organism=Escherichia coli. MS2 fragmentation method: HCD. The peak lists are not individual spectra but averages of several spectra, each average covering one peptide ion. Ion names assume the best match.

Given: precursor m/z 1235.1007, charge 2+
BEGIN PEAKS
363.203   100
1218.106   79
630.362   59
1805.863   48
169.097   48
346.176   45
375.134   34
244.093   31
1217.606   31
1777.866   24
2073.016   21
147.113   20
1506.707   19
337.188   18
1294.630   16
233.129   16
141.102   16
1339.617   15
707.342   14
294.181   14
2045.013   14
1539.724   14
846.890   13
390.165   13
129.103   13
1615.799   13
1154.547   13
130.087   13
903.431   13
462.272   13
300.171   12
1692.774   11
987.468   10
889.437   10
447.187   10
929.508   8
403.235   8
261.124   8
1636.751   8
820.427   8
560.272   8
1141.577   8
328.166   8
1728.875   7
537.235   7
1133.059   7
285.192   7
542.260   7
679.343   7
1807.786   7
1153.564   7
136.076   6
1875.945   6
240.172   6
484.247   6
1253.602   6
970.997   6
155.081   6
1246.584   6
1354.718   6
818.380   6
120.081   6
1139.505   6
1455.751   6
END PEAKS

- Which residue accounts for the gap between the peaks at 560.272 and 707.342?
  With a residue mass of 147.068, phenylalanine (F) matches the gap of 147.070.

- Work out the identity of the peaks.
  y1 +K: 147.113
y2 +F: 294.181
b5: 560.272
b6 +F: 707.342
b7 +I: 820.427
b11: 1294.630
b13 +PD: 1506.707
b14^2+ +E: 818.380
b15 +G: 1692.774
b15^2+: 846.890
b16 +I: 1805.863
b16^2+: 903.431
b19 +PAV: 2073.016
y1-H2O: 129.103
y1-NH3: 130.087
b5-H2O: 542.260
a3: 240.172
a6: 679.343
a16: 1777.866
a19: 2045.013
internal PYE: 390.165
internal GPYE: 447.187
internal PYEF: 537.235
imm F: 120.081
imm Y: 136.076

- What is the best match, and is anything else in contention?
  LGPYEFIC(+57.02)TGRPDEGIPAVCFK
Reliability: 99%